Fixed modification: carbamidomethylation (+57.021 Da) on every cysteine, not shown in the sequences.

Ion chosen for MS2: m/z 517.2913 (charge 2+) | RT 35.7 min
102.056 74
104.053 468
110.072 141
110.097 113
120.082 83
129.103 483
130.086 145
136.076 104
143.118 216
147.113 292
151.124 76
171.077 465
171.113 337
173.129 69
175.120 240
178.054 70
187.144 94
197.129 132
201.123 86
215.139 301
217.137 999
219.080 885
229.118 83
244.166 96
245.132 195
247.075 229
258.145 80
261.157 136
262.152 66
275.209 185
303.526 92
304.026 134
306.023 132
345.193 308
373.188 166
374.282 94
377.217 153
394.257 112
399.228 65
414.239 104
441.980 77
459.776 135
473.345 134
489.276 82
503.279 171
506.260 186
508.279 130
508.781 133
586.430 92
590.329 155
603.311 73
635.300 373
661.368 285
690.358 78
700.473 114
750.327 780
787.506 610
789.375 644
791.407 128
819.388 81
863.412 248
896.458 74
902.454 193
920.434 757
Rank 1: DMSNLVVKK (secure)
Modifications: none; Monoisotopic mass: 1032.5638 Da; Mass error: +4.1 ppm; Intensity explained: 29%; Cleavages seen: 7 of 8; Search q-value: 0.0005; Measured neutral mass: 1032.568 Da
Annotation: 104.05 [immonium M]; 129.10 [y1-H2O]; 130.09 [y1-NH3]; 147.11 [y1]; 219.08 [a2]; 247.08 [b2]; 275.21 [y2]; 394.26 [y7++]; 459.78 [y8++]; 473.35 [y4]; 508.78 [prec-NH3++]; 586.43 [y5]; 700.47 [y6]; 787.51 [y7]
Further peaks fit a co-eluting peptide: LGLDEETTR (2+), giving 171.11 [b2]; 175.12 [y1]; 377.22 [y3]; 399.23 [b4]; 506.26 [y4]; 635.30 [y5]; 750.33 [y6]; 863.41 [y7]; 920.43 [y8]

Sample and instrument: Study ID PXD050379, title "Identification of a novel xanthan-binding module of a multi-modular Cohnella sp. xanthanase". The sample comes from Cohnella sp. Conditions of this sample: strain: 56 VKM B-36720; genome: JAZDQE000000000; material: culture supernatant (secretome); extract: in-gel tryptic digest. The peptides result from digestion with trypsin. Data were collected with HCD fragmentation on Q Exactive HF.